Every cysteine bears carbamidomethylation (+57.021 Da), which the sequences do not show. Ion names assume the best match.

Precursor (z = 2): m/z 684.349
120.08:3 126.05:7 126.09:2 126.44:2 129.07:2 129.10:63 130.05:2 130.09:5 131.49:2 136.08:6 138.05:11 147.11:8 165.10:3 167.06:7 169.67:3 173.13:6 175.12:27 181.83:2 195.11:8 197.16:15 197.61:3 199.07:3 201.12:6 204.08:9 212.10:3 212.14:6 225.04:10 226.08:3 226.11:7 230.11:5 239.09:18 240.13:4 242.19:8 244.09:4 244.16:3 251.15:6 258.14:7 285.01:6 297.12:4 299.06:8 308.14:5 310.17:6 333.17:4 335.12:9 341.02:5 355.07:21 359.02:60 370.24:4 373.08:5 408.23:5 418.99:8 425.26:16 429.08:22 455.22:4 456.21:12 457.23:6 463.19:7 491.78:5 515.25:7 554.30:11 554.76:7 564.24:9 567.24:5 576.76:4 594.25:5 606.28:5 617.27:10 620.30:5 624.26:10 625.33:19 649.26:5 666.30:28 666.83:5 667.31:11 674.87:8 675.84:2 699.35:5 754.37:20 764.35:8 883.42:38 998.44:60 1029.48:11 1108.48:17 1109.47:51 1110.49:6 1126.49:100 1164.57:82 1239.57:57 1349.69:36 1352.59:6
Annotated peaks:
y1 175.12
y3 425.26
y4 554.30
y5 625.33
y6 754.37
y7 883.42
y8 998.44
y9 1126.49
y10 1239.57
y10++ 620.30
b2 242.19
b3 370.24
y3-NH3 408.23
y9-H2O 1108.48
y9-NH3 1109.47
y9-H2O++ 554.76
parent-NH3++ 675.84
Suggested sequence: KIQDEEAEHIR [99%]
Mods: none
Molecular formula: C57H94N18O21
Matched intensity: 38%
Protein match: Uncharacterized protein (g.16850, A0A1B6FCE2)
Position in protein: 106-116
Precursor neutral mass: 1366.683 Da

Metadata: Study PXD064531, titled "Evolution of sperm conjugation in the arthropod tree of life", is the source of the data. For digestion, trypsin was used. For these measurements the instrument was Orbitrap Fusion Lumos.